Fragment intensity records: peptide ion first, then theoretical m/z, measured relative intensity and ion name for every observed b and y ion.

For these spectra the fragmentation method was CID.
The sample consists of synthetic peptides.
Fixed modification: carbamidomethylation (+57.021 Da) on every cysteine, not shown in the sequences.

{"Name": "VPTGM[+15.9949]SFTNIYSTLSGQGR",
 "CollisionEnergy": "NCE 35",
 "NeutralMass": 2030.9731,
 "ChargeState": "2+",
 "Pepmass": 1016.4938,
 "peaks": [[360.199, 20, "y3"], [417.220, 130, "y4"], [502.233, 40, "b5"], [504.252, 280, "y5"], [589.265, 20, "b6"], [617.337, 190, "y6"], [718.384, 250, "y7"], [736.333, 30, "b7"], [805.416, 589, "y8"], [837.381, 30, "b8"], [867.909, 40, "y16 2+"], [918.433, 70, "y17 2+"], [951.424, 120, "b9"], [966.960, 569, "y18 2+"], [968.480, 999, "y9"], [1064.508, 190, "b10"], [1081.564, 190, "y10"], [1195.607, 300, "y11"], [1227.571, 100, "b11"], [1296.654, 410, "y12"], [1314.604, 30, "b12"], [1415.651, 10, "b13"], [1443.723, 150, "y13"], [1528.735, 60, "b14"], [1530.755, 200, "y14"], [1615.767, 30, "b15"], [1677.790, 20, "y15"], [1734.812, 50, "y16"], [1800.847, 30, "b17"], [1835.859, 60, "y17"], [1857.869, 10, "b18"]]}

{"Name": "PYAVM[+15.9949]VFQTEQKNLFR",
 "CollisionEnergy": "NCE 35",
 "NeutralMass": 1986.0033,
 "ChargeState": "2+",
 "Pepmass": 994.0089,
 "peaks": [[332.160, 333, "b3"], [549.314, 333, "y4"], [677.409, 500, "y5"], [805.468, 500, "y6"], [824.401, 166, "b7"], [828.432, 333, "y13 2+"], [863.951, 333, "y14 2+"], [934.510, 333, "y7"], [952.460, 333, "b8"], [1035.558, 500, "y8"], [1163.617, 500, "y9"], [1310.685, 999, "y10"], [1409.754, 500, "y11"], [1556.789, 166, "y12"]]}

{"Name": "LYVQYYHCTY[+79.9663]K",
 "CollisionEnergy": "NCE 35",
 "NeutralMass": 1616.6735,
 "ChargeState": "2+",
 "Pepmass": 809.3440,
 "peaks": [[277.155, 190, "b2"], [376.223, 80, "b3"], [390.142, 100, "y2"], [394.643, 60, "y5 2+"], [476.175, 30, "y6 2+"], [491.190, 80, "y3"], [504.282, 50, "b4"], [557.707, 50, "y7 2+"], [564.253, 70, "b8 2+"], [614.776, 20, "b9 2+"], [621.736, 50, "y8 2+"], [651.221, 290, "y4"], [667.345, 100, "b5"], [671.270, 999, "y9 2+"], [736.291, 50, "b10 2+"], [752.802, 360, "y10 2+"], [788.280, 619, "y5"], [830.408, 60, "b6"], [951.343, 629, "y6"], [967.467, 210, "b7"], [1114.406, 759, "y7"], [1127.498, 100, "b8"], [1228.546, 80, "b9"], [1242.465, 50, "y8"], [1341.533, 190, "y9"], [1471.575, 90, "b10"]]}

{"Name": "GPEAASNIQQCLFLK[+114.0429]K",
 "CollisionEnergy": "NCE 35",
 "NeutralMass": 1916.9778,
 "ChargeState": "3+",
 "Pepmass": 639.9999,
 "peaks": [[195.129, 10, "y2 2+"], [284.124, 120, "b3"], [355.161, 90, "b4"], [381.747, 40, "y5 2+"], [389.251, 80, "y2"], [426.198, 220, "b5"], [461.763, 40, "y6 2+"], [502.335, 130, "y3"], [513.230, 40, "b6"], [525.792, 60, "y7 2+"], [589.821, 60, "y8 2+"], [627.273, 120, "b7"], [646.363, 30, "y9 2+"], [649.403, 180, "y4"], [703.385, 290, "y10 2+"], [740.357, 20, "b8"], [746.901, 999, "y11 2+"], [762.487, 90, "y5"], [782.419, 450, "y12 2+"], [817.938, 639, "y13 2+"], [868.416, 70, "b9"], [882.459, 430, "y14 2+"], [886.443, 120, "b15 2+"], [922.518, 80, "y6"], [930.985, 10, "y15 2+"], [996.474, 30, "b10"], [1050.576, 60, "y7"], [1156.505, 20, "b11"], [1178.635, 20, "y8"]]}

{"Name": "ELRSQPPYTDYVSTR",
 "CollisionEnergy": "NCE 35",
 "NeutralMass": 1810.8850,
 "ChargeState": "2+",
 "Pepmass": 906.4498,
 "peaks": [[399.235, 50, "b3"], [486.267, 33, "b4"], [551.264, 17, "y9 2+"], [594.288, 33, "b10 2+"], [599.791, 17, "y10 2+"], [614.326, 100, "b5"], [625.330, 666, "y5"], [675.820, 17, "b11 2+"], [707.336, 33, "y12 2+"], [711.378, 17, "b6"], [725.354, 200, "b12 2+"], [740.357, 33, "y6"], [785.386, 33, "y13 2+"], [808.431, 33, "b7"], [819.394, 17, "b14 2+"], [841.928, 999, "y14 2+"], [1072.542, 33, "b9"], [1101.521, 50, "y9"], [1187.569, 466, "b10"], [1198.574, 233, "y10"], [1326.632, 17, "y11"], [1350.632, 33, "b11"], [1413.664, 67, "y12"], [1637.781, 17, "b14"]]}